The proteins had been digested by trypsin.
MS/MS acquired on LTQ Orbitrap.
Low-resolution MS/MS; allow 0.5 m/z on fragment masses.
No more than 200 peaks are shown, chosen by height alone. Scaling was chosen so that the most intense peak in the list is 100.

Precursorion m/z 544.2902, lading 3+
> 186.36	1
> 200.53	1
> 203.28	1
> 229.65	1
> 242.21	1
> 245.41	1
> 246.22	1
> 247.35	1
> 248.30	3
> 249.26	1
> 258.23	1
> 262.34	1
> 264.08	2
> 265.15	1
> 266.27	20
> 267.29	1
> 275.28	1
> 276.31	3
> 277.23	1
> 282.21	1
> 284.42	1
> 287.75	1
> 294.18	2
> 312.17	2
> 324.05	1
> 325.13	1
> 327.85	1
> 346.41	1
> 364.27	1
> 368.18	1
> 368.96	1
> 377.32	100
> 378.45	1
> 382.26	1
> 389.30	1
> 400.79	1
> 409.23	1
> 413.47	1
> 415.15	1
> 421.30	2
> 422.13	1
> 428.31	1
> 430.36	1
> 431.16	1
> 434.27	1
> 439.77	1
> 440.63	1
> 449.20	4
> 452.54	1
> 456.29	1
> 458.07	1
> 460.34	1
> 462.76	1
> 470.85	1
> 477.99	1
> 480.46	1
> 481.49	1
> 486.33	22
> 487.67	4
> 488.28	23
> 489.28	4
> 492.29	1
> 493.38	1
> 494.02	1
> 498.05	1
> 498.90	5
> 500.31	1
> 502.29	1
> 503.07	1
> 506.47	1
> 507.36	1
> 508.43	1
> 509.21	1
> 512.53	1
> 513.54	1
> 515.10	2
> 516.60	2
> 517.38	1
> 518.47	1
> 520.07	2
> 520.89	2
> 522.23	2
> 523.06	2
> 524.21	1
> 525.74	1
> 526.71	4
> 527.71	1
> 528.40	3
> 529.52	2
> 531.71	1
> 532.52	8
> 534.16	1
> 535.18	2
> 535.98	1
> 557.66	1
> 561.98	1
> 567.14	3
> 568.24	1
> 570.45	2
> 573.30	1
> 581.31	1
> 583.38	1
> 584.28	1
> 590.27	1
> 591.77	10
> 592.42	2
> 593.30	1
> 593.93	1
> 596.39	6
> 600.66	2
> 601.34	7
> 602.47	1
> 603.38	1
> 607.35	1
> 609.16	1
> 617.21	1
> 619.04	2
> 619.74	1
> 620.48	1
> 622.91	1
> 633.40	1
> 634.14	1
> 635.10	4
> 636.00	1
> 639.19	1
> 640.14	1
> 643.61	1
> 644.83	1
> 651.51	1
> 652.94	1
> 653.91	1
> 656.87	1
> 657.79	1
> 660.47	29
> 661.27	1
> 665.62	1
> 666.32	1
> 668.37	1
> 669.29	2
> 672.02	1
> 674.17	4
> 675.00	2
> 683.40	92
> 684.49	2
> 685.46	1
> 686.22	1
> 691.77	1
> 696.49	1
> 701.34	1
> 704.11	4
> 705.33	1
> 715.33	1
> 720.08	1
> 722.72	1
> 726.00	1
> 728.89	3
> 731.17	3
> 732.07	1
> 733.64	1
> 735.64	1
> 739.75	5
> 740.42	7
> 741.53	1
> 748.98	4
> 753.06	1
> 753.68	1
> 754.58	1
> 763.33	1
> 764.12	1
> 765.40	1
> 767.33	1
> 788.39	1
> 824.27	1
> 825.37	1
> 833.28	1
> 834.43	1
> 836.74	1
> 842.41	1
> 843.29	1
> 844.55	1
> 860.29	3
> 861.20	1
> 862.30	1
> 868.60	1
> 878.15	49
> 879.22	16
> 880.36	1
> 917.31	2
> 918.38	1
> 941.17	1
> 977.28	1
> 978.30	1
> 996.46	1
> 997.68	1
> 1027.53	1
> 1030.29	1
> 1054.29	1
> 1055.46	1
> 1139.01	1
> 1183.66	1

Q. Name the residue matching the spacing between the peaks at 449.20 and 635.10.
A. The distance between the peaks is 185.90, which fits the residue mass of tryptophan (W), 186.08.

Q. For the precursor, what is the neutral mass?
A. The value is 1629.849 Da, the product of (m/z − 1.00728) and 3.

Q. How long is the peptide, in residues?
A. Its length is 14 residues.

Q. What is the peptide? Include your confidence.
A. SSHHWGADVR[+6.0201]PELK[+6.0201]
Certainty: secure, 99%

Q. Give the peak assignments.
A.
- y2, 266.27
- y6++, 377.32
- b4, 449.20
- y12+++, 486.33
- y9++, 498.90
- b10++, 570.45
- y10++, 591.77
- b11++, 619.04
- b5, 635.10
- b5 M+1, 636.00
- y11++, 660.47
- b12++, 683.40
- y12++, 728.89
- b13++, 739.75
- b8-H2O, 860.29
- b8-H2O M+1, 861.20
- b8, 878.15
- b8 M+1, 879.22